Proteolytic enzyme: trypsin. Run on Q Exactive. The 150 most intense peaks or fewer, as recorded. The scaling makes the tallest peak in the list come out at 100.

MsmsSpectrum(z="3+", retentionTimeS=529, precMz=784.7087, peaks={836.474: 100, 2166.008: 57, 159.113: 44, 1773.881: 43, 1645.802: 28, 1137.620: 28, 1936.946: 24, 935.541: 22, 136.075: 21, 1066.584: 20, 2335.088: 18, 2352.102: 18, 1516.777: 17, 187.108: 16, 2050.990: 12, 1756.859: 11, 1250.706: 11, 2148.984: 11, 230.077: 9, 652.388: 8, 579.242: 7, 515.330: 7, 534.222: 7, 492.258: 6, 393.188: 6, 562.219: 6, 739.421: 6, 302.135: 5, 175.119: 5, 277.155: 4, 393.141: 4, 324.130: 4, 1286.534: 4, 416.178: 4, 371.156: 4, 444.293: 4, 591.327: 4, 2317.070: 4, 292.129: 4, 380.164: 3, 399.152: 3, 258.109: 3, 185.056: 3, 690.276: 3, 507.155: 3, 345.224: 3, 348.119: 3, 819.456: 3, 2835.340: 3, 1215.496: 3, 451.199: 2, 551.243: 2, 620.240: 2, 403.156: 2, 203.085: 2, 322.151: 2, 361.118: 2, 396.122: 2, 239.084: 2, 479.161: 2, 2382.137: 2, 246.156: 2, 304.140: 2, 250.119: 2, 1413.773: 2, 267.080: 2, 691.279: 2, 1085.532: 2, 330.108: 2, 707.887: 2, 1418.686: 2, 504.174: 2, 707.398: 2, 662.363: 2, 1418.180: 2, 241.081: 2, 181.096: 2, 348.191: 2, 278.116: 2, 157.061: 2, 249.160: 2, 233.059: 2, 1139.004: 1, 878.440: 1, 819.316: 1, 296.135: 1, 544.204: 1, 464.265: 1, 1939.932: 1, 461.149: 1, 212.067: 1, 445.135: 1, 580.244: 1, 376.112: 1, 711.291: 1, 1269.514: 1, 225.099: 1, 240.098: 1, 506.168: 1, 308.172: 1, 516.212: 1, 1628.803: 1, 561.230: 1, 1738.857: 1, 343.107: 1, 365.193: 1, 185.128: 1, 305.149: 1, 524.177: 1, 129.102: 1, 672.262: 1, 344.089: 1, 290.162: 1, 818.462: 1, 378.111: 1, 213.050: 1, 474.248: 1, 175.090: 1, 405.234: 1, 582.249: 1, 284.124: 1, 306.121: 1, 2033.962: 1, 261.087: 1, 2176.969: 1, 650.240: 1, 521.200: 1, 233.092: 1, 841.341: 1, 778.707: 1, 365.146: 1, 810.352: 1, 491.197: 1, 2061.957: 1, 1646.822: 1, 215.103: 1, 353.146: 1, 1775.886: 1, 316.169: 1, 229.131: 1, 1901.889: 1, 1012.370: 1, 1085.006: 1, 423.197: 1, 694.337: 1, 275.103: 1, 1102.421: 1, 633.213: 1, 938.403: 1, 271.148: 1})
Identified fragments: y1 (175.119) | y2 (246.156) | y3 (345.224) | y4 (444.293) | y5 (515.330) | y6 (652.388) | y7 (739.421) | y8 (836.474) | y9 (935.541) | y10 (1066.584) | y11 (1137.620) | y12 (1250.706) | y13 (1413.773) | y14 (1516.777) | y16 (1773.881) | y17 (1936.946) | y18 (2050.990) | y19 (2166.008) | b2 (187.108) | b3 (302.135) | b4 (416.178) | b5 (579.242) | b9 (1102.421) | b10 (1215.496) | b11 (1286.534) | y2-NH3 (229.131) | y8-H2O (818.462) | y15-NH3 (1628.803) | y16-NH3 (1756.859) | y16-H2O^2 (878.440) | y18-NH3 (2033.962) | y19-NH3 (2148.984) | b3-H2O (284.124) | b4-NH3 (399.152) | b5-H2O (561.230) | b5-NH3 (562.219) | b6-NH3 (690.276) | b7-NH3 (819.316) | b11-NH3 (1269.514) | a2 (159.113) | a5 (551.243) | precursor-H2O^3 (778.707) | precursor (2352.102) | int AM-CO (175.090) | int LA (185.128) | int AM (203.085) | int VD (215.103) | int SH (225.099) | int DN (230.077) | int EC (233.059) | int CY-CO (239.084) | int QE-H2O (240.098) | int YL-CO (249.160) | int NY-CO (250.119) | int QE (258.109) | int CY (267.080) | int YL (277.155) | int NY (278.116) | int YQ (292.129) | int SHA (296.135) | int PSH-H2O (304.140) | int HAV (308.172) | int LAM (316.169) | int PSH (322.151) | int QEC-H2O (343.107) | int YLA (348.191) | int QEC (361.118) | int ECY-H2O (378.111) | int CYL (380.164) | int DNY (393.141) | int PSHA (393.188) | int ECY (396.122) | int CYLA (451.199) | int PSHAV (492.258) | int DNYQ (521.200) | int PSHAVV (591.327) | Y immonium (136.075) | b5 13C (580.244) | b6-NH3 13C (691.279)
Likeliest peptide: SVDNYQECYLAMVPSHAVVAR (confidence 99%)
Modifications: none; Elemental formula: C102H158N28O32S2; Calculated mass: 2351.1038 Da; Error: +0.2 ppm; Share of listed intensity explained: 80%; Cleavages seen: 18 of 20; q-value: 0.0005; Precursor neutral mass: 2351.104 Da; Residues the ladder does not order: S1-V2, Q6-E7